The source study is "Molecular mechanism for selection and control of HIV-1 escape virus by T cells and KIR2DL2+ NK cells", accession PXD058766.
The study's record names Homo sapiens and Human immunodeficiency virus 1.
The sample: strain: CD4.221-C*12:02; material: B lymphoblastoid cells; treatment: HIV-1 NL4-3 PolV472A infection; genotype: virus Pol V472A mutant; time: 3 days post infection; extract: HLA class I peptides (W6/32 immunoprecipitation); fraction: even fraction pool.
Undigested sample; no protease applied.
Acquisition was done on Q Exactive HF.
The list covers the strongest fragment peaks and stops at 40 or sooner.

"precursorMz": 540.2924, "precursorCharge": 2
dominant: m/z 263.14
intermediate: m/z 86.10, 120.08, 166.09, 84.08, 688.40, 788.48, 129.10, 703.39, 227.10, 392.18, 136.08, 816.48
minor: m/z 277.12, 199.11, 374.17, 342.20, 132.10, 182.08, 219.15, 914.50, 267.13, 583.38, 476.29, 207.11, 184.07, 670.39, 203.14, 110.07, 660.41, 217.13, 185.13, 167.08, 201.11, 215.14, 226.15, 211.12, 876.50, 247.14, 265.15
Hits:
- KALEVFPEF, probability 0.90
Calculated mass: 1078.5699 Da
Precursor error: +0.3 ppm
Share of listed intensity explained: 43%
Bond coverage: 2 of 8
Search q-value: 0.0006
Protein: UDP-N-acetylglucosamine--peptide N-acetylglucosaminyltransferase 110 kDa subunit (OGT, O15294)
Residues: 352-360
Species: Homo sapiens
Measured neutral mass: 1078.570 Da
Order not shown by the fragments: K1-F6, P7-E8
Fragment ions:
mz,ion
166.09,y1
392.18,y3
688.40,b6
914.50,b8
277.12,y2-H2O
374.17,y3-H2O
670.39,b6-H2O
660.41,a6
342.20,internal LEV
84.08,immonium K-NH3
86.10,immonium L/I
120.08,immonium F